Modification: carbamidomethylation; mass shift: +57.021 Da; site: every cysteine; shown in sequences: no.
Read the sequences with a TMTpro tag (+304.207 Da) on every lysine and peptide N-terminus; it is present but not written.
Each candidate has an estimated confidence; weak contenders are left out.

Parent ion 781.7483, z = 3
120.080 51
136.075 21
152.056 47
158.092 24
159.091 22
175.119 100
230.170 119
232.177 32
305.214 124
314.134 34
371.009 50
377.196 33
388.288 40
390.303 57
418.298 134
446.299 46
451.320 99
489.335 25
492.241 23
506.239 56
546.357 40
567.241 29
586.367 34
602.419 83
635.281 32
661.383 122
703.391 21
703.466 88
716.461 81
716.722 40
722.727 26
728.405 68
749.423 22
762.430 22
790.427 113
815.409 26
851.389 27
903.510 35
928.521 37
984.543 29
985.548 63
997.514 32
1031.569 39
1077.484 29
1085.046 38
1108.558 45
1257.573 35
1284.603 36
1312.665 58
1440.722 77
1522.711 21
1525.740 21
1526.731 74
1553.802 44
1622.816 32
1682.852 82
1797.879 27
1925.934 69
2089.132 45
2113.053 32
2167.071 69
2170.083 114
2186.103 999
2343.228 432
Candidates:
1. LQDEIQNMKEEMAR 0.99
Modified residues: only the fixed ones
Chemical formula: C86[13C]14H169N23[15N]4O32S2
Error: +0.5 ppm
Bond coverage: 10 of 13
Protein match: Vimentin (Vim, P20152)
Species: Mus musculus
Precursor neutral mass: 2342.223 Da
Residues the ladder does not order: N7-K9, M12-A13
Fragment ions:
y1-NH3	158.09
y1	175.12
whole tag	305.21
y3	377.20
a1	390.30
b1	418.30
y4	506.24
b2	546.36
y5	635.28
b3	661.38
a4	762.43
b4	790.43
b5	903.51
b6	1031.57
y8	1312.67
y9	1440.72
y10	1553.80
y11	1682.85
y12	1797.88
y13	1925.93
precursor	2343.23

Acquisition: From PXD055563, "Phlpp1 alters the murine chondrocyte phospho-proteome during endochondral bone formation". This one is from Mus musculus. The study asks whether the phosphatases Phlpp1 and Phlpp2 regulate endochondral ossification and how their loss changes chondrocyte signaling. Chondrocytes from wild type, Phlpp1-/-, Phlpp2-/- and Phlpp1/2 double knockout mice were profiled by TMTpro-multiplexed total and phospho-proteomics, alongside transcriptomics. Conditions of this sample: material: chondrocytes; extract: phosphopeptide enriched (Fe-NTA); fraction: 03. The protease here was trypsin. The instrument in this experiment was Orbitrap Fusion Lumos.